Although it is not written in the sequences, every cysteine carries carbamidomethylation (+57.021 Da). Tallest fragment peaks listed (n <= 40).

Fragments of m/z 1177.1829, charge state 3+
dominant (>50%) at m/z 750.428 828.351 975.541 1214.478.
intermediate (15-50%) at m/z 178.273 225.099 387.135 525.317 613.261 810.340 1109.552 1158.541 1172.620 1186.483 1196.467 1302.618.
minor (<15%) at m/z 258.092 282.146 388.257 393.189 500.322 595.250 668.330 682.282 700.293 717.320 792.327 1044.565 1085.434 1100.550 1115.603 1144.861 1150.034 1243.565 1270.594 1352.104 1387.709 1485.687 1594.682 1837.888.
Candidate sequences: none found
Neutral mass: 3528.527 Da

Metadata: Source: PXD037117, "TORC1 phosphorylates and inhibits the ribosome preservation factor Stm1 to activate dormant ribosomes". The study's record names Saccharomyces cerevisiae and Homo sapiens. The sample: extract: phosphopeptides (Fe(III)-IMAC enrichment). The mass spectrometer used for acquisition was Orbitrap Fusion Lumos.